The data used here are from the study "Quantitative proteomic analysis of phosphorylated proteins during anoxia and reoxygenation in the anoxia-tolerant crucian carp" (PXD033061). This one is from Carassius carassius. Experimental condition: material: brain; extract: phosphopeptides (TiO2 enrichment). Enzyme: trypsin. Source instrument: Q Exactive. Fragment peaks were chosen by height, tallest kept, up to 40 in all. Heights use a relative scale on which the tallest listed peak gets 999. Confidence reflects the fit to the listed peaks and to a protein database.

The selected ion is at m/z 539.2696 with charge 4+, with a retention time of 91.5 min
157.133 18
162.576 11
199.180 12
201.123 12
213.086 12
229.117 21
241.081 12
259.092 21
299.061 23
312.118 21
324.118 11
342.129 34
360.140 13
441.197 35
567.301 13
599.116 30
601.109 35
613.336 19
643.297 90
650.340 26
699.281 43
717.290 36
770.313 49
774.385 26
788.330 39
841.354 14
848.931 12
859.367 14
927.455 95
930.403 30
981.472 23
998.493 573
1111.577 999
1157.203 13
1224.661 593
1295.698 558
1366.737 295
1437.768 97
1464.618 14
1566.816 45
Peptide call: ETEVEEAAAIIAQRPC[+57.0215]NPR (confidence 99%)
Molecular formula: C89H148N28O32S
Monoisotopic mass: 2153.0535 Da
Error: -2.0 ppm
Bond coverage: 10 of 18
Measured neutral mass: 2153.049 Da
Residues the ladder does not order: E1-E3, V4-E5, Q13-R14, P15-R19
Peak annotations: y5 643.297, y7 927.455, y8 998.493, y9 1111.577, y10 1224.661, y11 1295.698, y12 1366.737, y13 1437.768, y14 1566.816, b3 360.140, b6 717.290, b7 788.330, b8 859.367, b9 930.403, y8-NH3 981.472, b2-H2O 213.086, b3-H2O 342.129, b4-H2O 441.197, b6-H2O 699.281, b7-H2O 770.313, b8-H2O 841.354, int EV-CO 201.123, int EV 229.117, int EE-H2O 241.081, int EE 259.092